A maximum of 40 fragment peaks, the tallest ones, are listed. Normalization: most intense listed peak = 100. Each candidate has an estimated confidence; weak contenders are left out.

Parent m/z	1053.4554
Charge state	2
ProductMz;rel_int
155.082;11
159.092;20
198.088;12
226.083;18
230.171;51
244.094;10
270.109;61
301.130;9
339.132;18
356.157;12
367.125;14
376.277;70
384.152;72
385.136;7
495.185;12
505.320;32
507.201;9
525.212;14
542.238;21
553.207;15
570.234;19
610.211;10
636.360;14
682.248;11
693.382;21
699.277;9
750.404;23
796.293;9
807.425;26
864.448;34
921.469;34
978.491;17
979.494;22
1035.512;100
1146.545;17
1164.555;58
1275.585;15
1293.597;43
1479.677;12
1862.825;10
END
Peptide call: QDPGDNWEEGGGGGGGMEK(tmt) (confidence 99%)
PTMs: a TMT 6/10/11-plex tag on K19
Molecular formula: C83[13C]4H129N24[15N]O34S
Theoretical neutral mass: 2104.8959 Da
Share of listed intensity explained: 85%
Cleavages seen: 14 of 18
Source protein: Protein CDV3 homolog (CDV3, Q9UKY7)
Species: Homo sapiens
Measured neutral mass: 2104.896 Da
Fragment ions:
155.082: PG internal
159.092: imm. W
226.083: b2-H2O+
230.171: intact tag
244.094: b2+
270.109: DPG internal
301.130: NW internal
376.277: y1+
384.152: PGDN internal
385.136: DPGD internal
495.185: b5-H2O+
505.320: y2+
570.234: PGDNW internal
610.211: b6-NH3+
636.360: y3+
693.382: y4+
699.277: PGDNWE internal
750.404: y5+
796.293: b7-NH3+
807.425: y6+
864.448: y7+
921.469: y8+
978.491: y9+
1035.512: y10+
1146.545: y11-H2O+
1164.555: y11+
1275.585: y12-H2O+
1293.597: y12+
1479.677: y13+
1862.825: y17+

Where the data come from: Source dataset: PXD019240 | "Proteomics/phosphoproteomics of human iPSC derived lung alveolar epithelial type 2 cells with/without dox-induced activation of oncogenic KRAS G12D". organism=Homo sapiens. Experimental condition: strain: iPSC line with NKX2-1 GFP and SFTPC tdTomato reporters; material: iPSC-derived alveolar epithelial type 2 cells; genotype: doxycycline-inducible KRAS G12D in AAVS1; extract: whole proteome; tmt mix: doxycycline vs vehicle. The peptides come from proteins digested with trypsin. Source instrument: Q Exactive HF-X. Multiply charged fragments may be listed at their singly charged m/z, since the data were charge-deconvoluted.